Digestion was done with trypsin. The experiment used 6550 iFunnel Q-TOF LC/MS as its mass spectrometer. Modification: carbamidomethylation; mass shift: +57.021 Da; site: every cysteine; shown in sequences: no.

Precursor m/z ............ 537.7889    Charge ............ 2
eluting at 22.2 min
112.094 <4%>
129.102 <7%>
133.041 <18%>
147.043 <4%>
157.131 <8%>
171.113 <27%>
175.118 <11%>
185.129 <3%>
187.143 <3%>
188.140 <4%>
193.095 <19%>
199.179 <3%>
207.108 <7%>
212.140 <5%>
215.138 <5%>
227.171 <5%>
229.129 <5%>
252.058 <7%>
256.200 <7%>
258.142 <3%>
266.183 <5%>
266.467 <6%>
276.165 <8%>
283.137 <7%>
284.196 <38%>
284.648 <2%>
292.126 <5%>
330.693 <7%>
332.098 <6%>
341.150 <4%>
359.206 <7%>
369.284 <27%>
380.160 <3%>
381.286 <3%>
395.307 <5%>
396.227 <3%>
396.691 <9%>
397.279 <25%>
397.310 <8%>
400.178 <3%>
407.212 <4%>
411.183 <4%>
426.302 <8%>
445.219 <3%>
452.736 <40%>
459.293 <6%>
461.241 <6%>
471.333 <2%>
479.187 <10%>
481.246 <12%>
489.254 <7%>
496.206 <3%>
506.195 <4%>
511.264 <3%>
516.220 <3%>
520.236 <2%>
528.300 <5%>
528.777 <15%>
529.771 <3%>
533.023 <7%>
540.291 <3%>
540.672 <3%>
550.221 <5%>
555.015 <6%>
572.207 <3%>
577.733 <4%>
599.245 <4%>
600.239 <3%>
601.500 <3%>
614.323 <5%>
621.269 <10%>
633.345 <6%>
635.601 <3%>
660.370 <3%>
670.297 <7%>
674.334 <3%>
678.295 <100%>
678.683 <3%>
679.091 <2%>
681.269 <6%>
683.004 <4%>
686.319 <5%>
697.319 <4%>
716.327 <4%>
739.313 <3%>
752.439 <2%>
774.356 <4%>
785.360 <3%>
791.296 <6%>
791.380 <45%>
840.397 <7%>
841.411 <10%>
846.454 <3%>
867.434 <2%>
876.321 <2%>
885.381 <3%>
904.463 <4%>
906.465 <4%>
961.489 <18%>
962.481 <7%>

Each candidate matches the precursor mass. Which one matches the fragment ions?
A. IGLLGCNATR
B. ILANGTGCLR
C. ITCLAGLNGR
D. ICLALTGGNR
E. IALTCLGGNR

Answer: A

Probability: 99%
Peak annotations:
m/z 678.295: y6
m/z 791.380: y7
m/z 452.736: y8(2+)
m/z 284.196: b3
m/z 171.113: b2
m/z 369.284: a4
m/z 397.279: b4
m/z 961.489: y9
m/z 133.041: imm. C(cam)
m/z 528.777: precursor-H2O(2+)
m/z 481.246: y9(2+)
m/z 175.118: y1
m/z 621.269: y5
m/z 276.165: y2
m/z 256.200: a3
m/z 461.241: y4
m/z 332.098: int. GCN
m/z 266.183: b3-H2O
m/z 614.323: b6
m/z 774.356: y7-NH3
m/z 904.463: y8